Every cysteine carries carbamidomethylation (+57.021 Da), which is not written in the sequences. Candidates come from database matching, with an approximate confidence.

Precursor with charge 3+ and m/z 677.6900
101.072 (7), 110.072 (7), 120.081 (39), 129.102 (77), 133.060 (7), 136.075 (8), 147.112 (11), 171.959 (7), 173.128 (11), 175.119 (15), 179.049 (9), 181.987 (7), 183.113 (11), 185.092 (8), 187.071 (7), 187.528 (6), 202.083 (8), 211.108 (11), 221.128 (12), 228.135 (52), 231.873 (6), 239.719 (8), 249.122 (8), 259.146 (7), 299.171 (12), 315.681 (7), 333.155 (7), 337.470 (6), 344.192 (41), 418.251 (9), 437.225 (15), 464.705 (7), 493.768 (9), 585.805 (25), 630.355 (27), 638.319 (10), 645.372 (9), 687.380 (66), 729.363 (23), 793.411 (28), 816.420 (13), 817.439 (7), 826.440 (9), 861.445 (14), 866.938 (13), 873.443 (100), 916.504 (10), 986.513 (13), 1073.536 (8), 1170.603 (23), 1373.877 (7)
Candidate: LNAFKADTPSLGEGPEKTR
Match probability: 99%
Competing matches: none close
Modifications: none
Precursor mass error: +2.4 ppm
Share of listed intensity explained: 66%
Source protein: Syntaxin-binding protein 2 (STXBP2, Q15833)
Order not fixed by the main ion series: L1-N2, D7-T8, P9-S10, P15-T18
Peak annotations:
y1	175.119
y5	630.355
y5²⁺	315.681
y6	687.380
y6²⁺	344.192
y7	816.420
y8	873.443
y8²⁺	437.225
y9	986.513
y9²⁺	493.768
y11	1170.603
y11²⁺	585.805
y14²⁺	729.363
y15²⁺	793.411
y16²⁺	866.938
b2	228.135
b3	299.171
b6	645.372
b8	861.445
b2-NH3	211.108
int(PS)	185.092
int(AD)	187.071
int(NAF)	333.155
imm. F	120.081

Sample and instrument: The sample is from Homo sapiens. The sample: material: peripheral blood mononuclear cells; treatment: inflammatory stimulation plus dexamethasone; extract: cytoplasmic proteins. Proteolysis: trypsin. MS2 fragmentation method: HCD.